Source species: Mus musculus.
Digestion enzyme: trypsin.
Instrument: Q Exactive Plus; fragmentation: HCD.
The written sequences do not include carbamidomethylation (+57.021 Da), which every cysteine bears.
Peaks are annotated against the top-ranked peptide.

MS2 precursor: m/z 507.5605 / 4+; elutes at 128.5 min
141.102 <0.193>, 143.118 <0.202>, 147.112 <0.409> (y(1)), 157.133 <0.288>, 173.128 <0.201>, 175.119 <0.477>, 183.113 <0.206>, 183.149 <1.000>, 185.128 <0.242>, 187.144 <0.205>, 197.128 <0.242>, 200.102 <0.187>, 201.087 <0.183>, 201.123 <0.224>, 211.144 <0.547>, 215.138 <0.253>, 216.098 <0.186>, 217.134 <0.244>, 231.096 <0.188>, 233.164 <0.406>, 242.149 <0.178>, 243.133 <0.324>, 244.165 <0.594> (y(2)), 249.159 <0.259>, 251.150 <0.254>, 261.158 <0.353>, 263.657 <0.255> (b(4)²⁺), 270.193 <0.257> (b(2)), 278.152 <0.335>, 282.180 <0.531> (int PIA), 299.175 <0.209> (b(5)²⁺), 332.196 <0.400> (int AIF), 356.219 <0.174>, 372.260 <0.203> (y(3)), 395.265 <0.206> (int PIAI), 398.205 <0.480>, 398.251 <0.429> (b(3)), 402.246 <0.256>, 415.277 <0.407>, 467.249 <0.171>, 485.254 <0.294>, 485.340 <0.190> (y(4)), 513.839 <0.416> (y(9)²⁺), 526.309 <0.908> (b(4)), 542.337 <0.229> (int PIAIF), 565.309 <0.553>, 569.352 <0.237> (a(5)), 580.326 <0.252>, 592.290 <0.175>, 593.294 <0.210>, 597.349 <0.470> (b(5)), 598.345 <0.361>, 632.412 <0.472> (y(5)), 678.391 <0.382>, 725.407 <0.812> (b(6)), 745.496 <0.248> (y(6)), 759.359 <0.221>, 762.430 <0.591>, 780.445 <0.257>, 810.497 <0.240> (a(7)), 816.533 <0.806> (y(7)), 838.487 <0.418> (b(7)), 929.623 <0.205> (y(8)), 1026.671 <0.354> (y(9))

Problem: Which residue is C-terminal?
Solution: Lysine, written K.

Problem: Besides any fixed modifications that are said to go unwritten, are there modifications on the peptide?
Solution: None to report.

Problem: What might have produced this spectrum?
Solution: RLQQAQLYPIAIFIKPK - 99%

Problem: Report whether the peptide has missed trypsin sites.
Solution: 1, located after R1.

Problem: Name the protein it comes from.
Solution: Disks large homolog 3 (Dlg3, P70175), residues 762 to 778.

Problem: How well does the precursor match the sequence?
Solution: The theoretical m/z is 507.5596, which gives an error of +1.8 ppm.